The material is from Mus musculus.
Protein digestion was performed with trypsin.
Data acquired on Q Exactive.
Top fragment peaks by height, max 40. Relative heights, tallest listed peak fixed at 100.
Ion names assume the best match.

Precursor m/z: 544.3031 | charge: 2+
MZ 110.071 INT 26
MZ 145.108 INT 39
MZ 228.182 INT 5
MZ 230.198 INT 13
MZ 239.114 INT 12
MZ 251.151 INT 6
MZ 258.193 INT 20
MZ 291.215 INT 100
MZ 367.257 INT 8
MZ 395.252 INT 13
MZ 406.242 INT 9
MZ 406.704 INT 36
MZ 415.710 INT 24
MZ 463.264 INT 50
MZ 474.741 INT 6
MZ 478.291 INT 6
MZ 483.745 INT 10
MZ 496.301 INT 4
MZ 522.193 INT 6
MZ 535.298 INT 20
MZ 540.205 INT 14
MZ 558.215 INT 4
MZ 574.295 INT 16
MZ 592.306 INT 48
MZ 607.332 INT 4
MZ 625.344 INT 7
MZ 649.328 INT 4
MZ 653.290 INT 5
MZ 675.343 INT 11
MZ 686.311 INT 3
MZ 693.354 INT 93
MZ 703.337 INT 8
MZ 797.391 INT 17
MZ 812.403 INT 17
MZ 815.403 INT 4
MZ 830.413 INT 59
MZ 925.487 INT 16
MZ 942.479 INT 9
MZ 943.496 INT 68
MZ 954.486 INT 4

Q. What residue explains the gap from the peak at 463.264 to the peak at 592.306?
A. Subtraction gives 129.042, which matches the residue mass of glutamate (E) (129.043).

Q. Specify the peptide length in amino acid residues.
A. Residues: 7.

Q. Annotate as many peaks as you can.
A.
- 291.215: y1
- 406.242: y2
- 463.264: y3
- 592.306: y4
- 693.354: y5
- 830.413: y6
- 415.710: y6++
- 258.193: b1
- 395.252: b2
- 496.301: b3
- 625.344: b4
- 797.391: b6
- 574.295: y4-H2O
- 675.343: y5-H2O
- 812.403: y6-H2O
- 406.704: y6-H2O++
- 478.291: b3-H2O
- 607.332: b4-H2O
- 230.198: a1
- 367.257: a2
- 535.298: parent-H2O++
- 239.114: HT internal
- 110.071: immonium H
- 145.108: whole tag

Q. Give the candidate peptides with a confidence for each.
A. [+144.1021]-LHTEGDK[+144.1021] (99%)

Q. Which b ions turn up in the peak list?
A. b1, b2, b3, b4 and b6.

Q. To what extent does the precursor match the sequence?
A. The theoretical m/z is 544.3029, which gives an error of +0.3 ppm.

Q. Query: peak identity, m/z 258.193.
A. The identity of the m/z 258.193 peak is b1: the first residue (L), charge 1+.

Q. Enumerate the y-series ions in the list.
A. y1, y2, y3, y4, y5 and y6.